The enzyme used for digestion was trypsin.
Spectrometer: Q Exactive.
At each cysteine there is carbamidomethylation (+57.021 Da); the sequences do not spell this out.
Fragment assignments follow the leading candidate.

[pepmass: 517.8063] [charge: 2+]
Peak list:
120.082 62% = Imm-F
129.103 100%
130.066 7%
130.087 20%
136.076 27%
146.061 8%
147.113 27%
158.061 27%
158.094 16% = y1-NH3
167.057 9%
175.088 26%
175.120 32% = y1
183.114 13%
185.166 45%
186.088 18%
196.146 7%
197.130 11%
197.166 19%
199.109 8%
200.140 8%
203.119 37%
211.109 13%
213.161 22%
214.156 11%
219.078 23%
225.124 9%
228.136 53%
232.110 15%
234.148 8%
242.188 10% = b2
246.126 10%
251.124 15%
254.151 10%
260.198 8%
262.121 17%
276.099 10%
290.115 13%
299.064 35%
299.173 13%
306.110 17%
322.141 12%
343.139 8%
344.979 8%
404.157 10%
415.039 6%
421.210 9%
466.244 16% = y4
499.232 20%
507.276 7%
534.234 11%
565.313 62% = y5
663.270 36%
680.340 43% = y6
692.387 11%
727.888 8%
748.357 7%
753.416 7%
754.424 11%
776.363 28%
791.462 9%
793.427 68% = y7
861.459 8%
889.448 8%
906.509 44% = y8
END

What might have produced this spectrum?
1) KLIDVGFSR (prob. 99%)

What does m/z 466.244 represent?
That's y4 at m/z 466.244, in other words the last 4 residues (GFSR), charge 1+.

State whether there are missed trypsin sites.
Yes; the enzyme missed 1, after K1.

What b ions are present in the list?
b2.

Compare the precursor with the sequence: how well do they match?
Since the calculated m/z is 517.8033, the error works out to +5.8 ppm.